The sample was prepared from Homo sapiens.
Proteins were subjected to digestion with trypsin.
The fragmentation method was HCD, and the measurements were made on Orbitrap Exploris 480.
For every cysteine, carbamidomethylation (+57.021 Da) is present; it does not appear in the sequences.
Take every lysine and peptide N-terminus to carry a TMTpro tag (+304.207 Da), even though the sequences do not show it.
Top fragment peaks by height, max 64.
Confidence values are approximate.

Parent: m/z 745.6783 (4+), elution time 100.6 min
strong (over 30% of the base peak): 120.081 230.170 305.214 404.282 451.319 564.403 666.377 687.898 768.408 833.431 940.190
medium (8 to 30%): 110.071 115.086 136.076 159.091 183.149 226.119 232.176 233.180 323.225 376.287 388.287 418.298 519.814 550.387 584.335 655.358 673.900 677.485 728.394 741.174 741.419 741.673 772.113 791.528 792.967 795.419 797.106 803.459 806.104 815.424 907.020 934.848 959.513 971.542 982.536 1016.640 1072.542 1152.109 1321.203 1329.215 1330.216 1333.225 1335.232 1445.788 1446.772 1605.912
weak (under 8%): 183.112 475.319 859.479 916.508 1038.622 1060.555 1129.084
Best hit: VFDEFKPLVEEPQNLIK, carrying a sodium ion in place of a proton (+21.982 Da) at an undetermined site
Confidence: 0.90
Protein's organism: Homo sapiens
Labelled peaks:
* 451.32 = y1
* 564.40 = y2
* 677.49 = y3
* 791.53 = y4
* 1016.64 = y6
* 584.34 = y7²⁺
* 1605.91 = y11
* 803.46 = y11²⁺
* 772.11 = y14³⁺
* 859.48 = y16³⁺
* 404.28 = b1
* 666.38 = b3
* 795.42 = b4
* 687.90 = b6²⁺
* 792.97 = b8²⁺
* 907.02 = b10²⁺
* 982.54 = b11²⁺
* 1152.11 = b14²⁺
* 376.29 = a1
* 741.17 = precursor-H2O⁴⁺
* 741.42 = precursor-NH3⁴⁺
* 226.12 = internal-PQ
* 120.08 = imm. F
* 305.21 = cleaved tag
* 741.67 = precursor-NH3⁴⁺+i